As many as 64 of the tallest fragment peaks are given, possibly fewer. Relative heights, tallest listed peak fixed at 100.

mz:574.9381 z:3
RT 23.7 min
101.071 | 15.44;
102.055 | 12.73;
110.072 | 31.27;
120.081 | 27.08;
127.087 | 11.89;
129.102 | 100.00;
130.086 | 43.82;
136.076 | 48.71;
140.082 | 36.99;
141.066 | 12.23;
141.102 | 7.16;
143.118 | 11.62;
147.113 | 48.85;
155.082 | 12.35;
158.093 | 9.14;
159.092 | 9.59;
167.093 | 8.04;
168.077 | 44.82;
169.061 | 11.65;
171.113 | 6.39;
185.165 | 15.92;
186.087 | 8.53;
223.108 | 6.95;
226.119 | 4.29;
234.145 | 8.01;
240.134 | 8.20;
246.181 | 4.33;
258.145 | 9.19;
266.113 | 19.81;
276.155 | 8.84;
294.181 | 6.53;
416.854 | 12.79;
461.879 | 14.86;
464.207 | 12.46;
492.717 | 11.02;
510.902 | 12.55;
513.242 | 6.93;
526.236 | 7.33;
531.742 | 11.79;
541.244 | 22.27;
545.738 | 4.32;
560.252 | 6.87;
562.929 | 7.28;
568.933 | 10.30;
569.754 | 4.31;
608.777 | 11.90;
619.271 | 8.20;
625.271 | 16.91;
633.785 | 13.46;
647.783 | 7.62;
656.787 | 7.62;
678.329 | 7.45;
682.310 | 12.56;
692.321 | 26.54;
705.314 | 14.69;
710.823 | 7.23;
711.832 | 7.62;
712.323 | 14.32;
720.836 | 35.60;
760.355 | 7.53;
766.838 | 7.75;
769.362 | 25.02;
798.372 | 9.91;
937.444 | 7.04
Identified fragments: 147.113 [y1 +K], 294.181 [y2 +F], 692.321 [y10(2+)], 720.836 [y11(2+) +G], 769.362 [y12(2+) +P], 513.242 [y12(3+)], 186.087 [b2 +QG], 633.785 [b11(2+)], 129.102 [y1-H2O], 130.086 [y1-NH3], 711.832 [y11-H2O(2+)], 712.323 [y11-NH3(2+)], 760.355 [y12-H2O(2+)], 168.077 [b2-H2O], 169.061 [b2-NH3], 266.113 [b3-NH3], 625.271 [b11-NH3(2+)], 101.071 [a1], 158.093 [a2], 568.933 [prec-H2O(3+)], 127.087 [internal GP-CO], 155.082 [internal GP], 110.072 [imm. H], 120.081 [imm. F], 136.076 [imm. Y]
Best match: QGPGPSRDYNH(cam)YFK
ID confidence: speculative, 30%
Also possible: QGPGPSRD(cam)YNHYFK, speculative, 5%; another sequence or form, fair, 65%
Observed mass: 1721.792 Da

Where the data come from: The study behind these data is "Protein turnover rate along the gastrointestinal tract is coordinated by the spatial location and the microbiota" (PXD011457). The biological material was derived from Mus musculus. Sample conditions: fraction: SAX fraction pH 3. Protease used: trypsin. The technique used to fragment the peptides was HCD.